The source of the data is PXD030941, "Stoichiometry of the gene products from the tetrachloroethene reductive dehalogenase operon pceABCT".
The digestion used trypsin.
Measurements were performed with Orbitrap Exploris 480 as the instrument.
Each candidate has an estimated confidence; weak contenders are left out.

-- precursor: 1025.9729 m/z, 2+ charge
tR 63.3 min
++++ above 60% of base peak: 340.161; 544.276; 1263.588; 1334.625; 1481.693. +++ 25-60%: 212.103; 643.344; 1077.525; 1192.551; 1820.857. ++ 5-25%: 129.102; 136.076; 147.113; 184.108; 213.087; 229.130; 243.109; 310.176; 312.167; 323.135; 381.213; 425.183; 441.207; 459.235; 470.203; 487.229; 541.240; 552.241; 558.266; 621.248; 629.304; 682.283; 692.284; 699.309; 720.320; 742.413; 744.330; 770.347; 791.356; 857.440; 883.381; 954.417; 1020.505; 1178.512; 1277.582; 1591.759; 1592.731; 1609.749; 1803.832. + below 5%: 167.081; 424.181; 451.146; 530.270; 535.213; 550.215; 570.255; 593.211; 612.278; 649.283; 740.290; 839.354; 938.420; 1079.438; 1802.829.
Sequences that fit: {"ETPNQFAADGYDVVYAYK": 0.99}
Calculated mass: 2049.9320 Da
Precursor mass error: -0.4 ppm
Matched intensity: 80%
Order taken from the database: E1-T2, P3-N4
Labelled peaks:
129.102: y1-H2O
136.076: imm Y
147.113: y1
184.108: PN-CO internal
212.103: PN internal
213.087: b2-H2O
243.109: NQ internal
310.176: y2
340.161: PNQ internal
381.213: y3
424.181: b4-H2O
441.207: TPNQ internal
451.146: DGYD internal
487.229: PNQF internal
544.276: y4
552.241: b5-H2O
558.266: PNQFA internal
570.255: b5
629.304: PNQFAA internal
643.344: y5
699.309: b6-H2O
742.413: y6
770.347: b7-H2O
857.440: y7
1020.505: y8
1077.525: y9
1192.551: y10
1263.588: y11
1334.625: y12
1481.693: y13
1592.731: y14-NH3
1609.749: y14
1802.829: y16-H2O
1803.832: y16-NH3
1820.857: y16